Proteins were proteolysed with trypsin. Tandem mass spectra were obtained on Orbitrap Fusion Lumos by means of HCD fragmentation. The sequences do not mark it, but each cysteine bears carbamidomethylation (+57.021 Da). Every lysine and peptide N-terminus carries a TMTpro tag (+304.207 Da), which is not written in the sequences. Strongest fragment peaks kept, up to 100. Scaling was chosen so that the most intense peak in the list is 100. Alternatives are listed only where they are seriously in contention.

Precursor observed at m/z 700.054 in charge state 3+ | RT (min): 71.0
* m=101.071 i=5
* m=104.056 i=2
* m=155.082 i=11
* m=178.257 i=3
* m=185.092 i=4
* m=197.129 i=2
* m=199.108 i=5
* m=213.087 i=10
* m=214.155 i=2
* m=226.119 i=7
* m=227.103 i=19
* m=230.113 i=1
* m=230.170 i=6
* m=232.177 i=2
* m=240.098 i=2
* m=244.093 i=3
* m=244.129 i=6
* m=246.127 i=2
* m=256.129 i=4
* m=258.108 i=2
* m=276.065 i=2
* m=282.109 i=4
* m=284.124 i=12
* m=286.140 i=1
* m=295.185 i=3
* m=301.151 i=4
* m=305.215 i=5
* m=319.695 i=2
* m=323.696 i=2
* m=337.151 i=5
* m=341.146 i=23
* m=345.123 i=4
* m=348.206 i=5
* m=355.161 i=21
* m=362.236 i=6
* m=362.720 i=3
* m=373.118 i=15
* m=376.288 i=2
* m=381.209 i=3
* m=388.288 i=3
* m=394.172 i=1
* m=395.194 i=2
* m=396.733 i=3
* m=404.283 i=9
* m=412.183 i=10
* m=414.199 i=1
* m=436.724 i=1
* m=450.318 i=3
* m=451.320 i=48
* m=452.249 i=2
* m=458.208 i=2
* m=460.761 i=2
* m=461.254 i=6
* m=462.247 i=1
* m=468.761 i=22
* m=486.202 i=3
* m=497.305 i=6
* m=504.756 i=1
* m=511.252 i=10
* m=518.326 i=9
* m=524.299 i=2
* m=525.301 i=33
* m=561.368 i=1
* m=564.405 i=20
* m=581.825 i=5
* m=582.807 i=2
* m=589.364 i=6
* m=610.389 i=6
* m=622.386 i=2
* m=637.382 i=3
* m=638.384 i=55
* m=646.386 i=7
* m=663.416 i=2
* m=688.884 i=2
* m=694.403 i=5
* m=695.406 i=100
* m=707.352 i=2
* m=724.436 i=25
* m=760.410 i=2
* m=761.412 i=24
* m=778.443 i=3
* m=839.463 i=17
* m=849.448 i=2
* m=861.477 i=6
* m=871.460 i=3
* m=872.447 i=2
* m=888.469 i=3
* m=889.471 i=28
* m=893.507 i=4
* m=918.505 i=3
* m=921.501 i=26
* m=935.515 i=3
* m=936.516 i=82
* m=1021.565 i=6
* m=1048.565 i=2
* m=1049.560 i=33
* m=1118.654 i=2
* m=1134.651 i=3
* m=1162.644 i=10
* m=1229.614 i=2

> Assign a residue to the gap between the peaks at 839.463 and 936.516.
Measured gap 97.053 versus residue mass 97.053: a match to proline (P).

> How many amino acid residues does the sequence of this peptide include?
The peptide has 13 residues.

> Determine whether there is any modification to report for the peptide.
Modifications to report: none.

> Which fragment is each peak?
- b4, 695.406
- y5, 936.516
- b3, 638.384
- y1, 451.320
- b2, 525.301
- b7, 1049.560
- b6, 921.501
- y3, 724.436
- y5²⁺, 468.761
- int(PEQ), 355.161
- y2, 564.405
- int(PE), 227.103
- y4, 839.463
- int(PDC), 373.118
- int(GPE), 284.124
- int(GP), 155.082
- b8, 1162.644
- int(PD), 213.087
- int(GPEQ), 412.183
- a7, 1021.565
- b1, 362.236
- a2, 497.305
- a3, 610.389
- immonium Q, 101.071
- int(PE-CO), 199.108
- int(PEQ-H2O), 337.151
- tag ion, 305.215
- int(PD-CO), 185.092
- a6, 893.507
- a8, 1134.651
- int(LPDC), 486.202
- y5-H2O, 918.505
- y3²⁺, 362.720
- int(DC), 276.065
- int(EQ-H2O), 240.098
- int(EQ), 258.108
- int(EQ-CO), 230.113

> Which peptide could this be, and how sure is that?
- GYLGPEQLPDCLK 99%

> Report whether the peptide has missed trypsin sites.
Missed cleavages: none.